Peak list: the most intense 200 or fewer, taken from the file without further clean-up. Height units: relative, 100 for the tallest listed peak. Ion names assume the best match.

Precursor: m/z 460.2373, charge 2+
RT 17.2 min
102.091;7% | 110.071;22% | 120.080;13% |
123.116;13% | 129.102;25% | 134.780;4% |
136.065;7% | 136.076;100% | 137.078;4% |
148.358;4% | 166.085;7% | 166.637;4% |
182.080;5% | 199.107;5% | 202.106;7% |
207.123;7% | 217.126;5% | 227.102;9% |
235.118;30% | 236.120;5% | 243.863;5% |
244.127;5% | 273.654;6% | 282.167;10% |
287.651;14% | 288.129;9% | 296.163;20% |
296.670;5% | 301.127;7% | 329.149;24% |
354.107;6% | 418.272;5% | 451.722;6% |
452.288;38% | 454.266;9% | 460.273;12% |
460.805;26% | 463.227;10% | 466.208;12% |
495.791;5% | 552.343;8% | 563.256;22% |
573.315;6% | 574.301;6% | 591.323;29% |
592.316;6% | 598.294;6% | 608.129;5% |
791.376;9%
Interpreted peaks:
110.071 → imm(H)
120.080 → imm(F)
136.076 → imm(Y)
137.078 → imm(Y) iso1
166.085 → y1
207.123 → PH-CO internal
227.102 → b2-NH3
235.118 → PH internal
236.120 → PH internal iso1
244.127 → b2
287.651 → b5-NH3^2+
296.163 → b5^2+
301.127 → HY internal
329.149 → y2
451.722 → parent-NH3^2+
454.266 → b4
463.227 → DLPH internal
466.208 → y3
563.256 → y4
573.315 → b5-H2O
574.301 → b5-NH3
591.323 → b5
791.376 → y6
Candidate peptides:
  KDLPHYF [0.99]
Mods: none
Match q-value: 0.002
From protein: Phospholipid hydroperoxide glutathione peroxidase GPX4 (GPX4, P36969)
Location: 191-197
Neutral mass: 918.460 Da
Cleavage: one end was not made by the enzyme
Order not shown by the fragments: none

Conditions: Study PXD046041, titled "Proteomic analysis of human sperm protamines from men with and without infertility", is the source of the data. Derived from Homo sapiens. The sample: material: sperm; extract: acid-extracted protamines, gel bands of protamine 1 and 2. Peptides were produced with chymotrypsin as the protease. The instrument was Orbitrap Fusion Lumos.